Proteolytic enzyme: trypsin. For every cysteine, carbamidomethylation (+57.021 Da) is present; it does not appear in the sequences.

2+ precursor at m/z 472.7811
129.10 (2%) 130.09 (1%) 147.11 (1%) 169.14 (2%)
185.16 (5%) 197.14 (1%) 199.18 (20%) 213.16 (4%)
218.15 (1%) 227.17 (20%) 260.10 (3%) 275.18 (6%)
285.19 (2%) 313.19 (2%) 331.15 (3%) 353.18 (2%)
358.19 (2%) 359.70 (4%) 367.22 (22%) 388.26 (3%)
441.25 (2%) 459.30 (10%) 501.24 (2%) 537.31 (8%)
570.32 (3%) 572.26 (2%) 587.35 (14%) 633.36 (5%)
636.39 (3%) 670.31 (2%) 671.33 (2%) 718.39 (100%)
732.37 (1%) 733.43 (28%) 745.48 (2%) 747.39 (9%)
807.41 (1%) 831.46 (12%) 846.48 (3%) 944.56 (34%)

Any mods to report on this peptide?
Modifications to report: none.

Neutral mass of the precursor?
943.548 Da, where the mass equals 2 times (m/z − 1.00728).

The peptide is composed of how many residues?
9 residues.

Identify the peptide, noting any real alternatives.
LIMQALGAK
ID confidence: 99%
Next best: nothing close

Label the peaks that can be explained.
y2 218.15
y3 275.18
y4 388.26
y5 459.30
y6 587.35
y7 718.39
y7 2+ 359.70
y8 831.46
b2 227.17
y1-H2O 129.10
y1-NH3 130.09
y6-NH3 570.32
a2 199.18
prec 944.56
int(MQ) 260.10
int(QAL) 313.19

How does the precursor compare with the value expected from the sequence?
-5.1 ppm, based on a calculated m/z of 472.7835.

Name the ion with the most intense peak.
The peak at m/z 718.39 comes from y7, that is, the last 7 residues (MQALGAK), charge 1+.

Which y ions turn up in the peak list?
y2, y3, y4, y5, y6, y7 and y8.